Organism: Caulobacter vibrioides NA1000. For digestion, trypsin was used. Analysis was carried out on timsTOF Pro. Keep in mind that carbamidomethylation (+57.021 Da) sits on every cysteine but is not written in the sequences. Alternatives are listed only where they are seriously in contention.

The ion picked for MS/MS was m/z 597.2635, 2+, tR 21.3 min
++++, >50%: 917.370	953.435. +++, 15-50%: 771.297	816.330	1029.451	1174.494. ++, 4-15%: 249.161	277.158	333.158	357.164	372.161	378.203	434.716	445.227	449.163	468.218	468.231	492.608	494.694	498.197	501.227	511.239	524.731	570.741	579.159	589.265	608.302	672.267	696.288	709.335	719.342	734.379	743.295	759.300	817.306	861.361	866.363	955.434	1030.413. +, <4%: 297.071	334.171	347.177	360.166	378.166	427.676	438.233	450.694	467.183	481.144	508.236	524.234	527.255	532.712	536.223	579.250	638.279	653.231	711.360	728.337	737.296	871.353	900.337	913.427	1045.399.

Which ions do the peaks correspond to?
249.161 [a2]; 277.158 [b2]; 333.158 [y2]; 378.203 [b3]; 524.234 [b9++]; 672.267 [y5]; 759.300 [y6]; 816.330 [y7]; 861.361 [b8]; 900.337 [y8-NH3]; 917.370 [y8]; 1029.451 [b9-H2O]

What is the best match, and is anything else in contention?
YLTGSDHSWQ (firm)

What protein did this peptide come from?
Outer membrane protein (CCNA_03609, A0A0H3CCM9), residues 217 to 226.

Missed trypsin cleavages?
None present.

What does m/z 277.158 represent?
m/z 277.158 is due to b2, that is, the first 2 residues (YL), charge 1+.

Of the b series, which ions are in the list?
b2, b3, b8 and b9.